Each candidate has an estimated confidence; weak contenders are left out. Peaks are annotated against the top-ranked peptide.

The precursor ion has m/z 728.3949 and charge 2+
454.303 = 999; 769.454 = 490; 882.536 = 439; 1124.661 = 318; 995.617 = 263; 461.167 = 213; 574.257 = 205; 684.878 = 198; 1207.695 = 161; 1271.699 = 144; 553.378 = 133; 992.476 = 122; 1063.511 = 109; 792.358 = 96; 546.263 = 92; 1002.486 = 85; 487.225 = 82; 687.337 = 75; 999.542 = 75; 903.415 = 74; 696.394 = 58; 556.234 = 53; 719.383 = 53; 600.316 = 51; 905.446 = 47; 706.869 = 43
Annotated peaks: 454.303 y4, 553.378 y5 +V, 769.454 y7 +SE, 882.536 y8 +I, 995.617 y9 +L, 1124.661 y10 +E, 1271.699 y11 +M(ox), 684.878 y12 2+ +P, 461.167 b4, 574.257 b5 +L, 687.337 b6 +I, 903.415 b8 +SE, 1002.486 b9 +V, 1207.695 y11-CH4SO, 546.263 a5, 696.394 p-CH4SO 2+, 719.383 p-H2O 2+, 487.225 internal PM(ox)EL
Peptide: SPM(ox)ELISEVPPIK (confidence 99%)
Calculated mass: 1454.7691 Da
Precursor error: +4.2 ppm
Share of listed intensity explained: 87%
Bond coverage: 8 of 12
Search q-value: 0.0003
Protein: NADH dehydrogenase [ubiquinone] iron-sulfur protein 6, mitochondrial (At3g03070, Q9M9M6)
Residues: 52-64
Observed mass: 1454.775 Da
Stretches of unproven order: S7-E8, P10-K13

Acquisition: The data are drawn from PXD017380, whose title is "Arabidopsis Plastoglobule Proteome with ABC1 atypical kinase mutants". The sample was taken from Arabidopsis thaliana. Recorded for this sample: strain: Col-0; time: 2.5 weeks growth; medium: soil, 16 hour photoperiod. Proteins were cut into peptides with trypsin. Mass spectrometer used: Q Exactive.